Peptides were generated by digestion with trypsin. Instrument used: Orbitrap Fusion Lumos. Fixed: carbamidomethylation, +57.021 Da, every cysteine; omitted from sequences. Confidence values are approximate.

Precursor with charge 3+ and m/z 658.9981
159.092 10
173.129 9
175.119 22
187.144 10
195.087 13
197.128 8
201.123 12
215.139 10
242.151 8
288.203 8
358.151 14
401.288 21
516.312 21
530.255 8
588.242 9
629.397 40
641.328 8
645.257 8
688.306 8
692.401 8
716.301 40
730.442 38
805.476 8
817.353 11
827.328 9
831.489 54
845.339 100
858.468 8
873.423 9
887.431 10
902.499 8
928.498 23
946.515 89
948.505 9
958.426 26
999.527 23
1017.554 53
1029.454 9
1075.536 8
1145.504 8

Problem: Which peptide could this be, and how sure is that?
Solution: GHYTEGAELADTTLDLIR
Confidence: 99%

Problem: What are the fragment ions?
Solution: y1 = 175.119 | int(TL-CO) = 187.144 | b2 = 195.087 | int(TL-H2O) = 197.128 | int(TL) = 215.139 | y2 = 288.203 | b3 = 358.151 | y3 = 401.288 | y4 = 516.312 | b5 = 588.242 | y5 = 629.397 | b6 = 645.257 | a7 = 688.306 | b7 = 716.301 | y6 = 730.442 | b8-H2O = 827.328 | y7 = 831.489 | b8 = 845.339 | y8-H2O = 928.498 | y8 = 946.515 | b9 = 958.426 | y9 = 1017.554 | b10 = 1029.454

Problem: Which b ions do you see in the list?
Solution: b2, b3, b5, b6, b7, b8, b9 and b10.

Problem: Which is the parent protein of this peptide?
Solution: Tubulin beta chain (g.23169, A0A1B6GRA5, Cuerna arida), residues 104 to 121; it is shared, with other genes numbering 1.

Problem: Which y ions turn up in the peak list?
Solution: y1, y2, y3, y4, y5, y6, y7, y8 and y9.

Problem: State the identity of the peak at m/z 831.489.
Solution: The peak at m/z 831.489 is the ion y7, which here means the last 7 residues (TTLDLIR), charge 1+.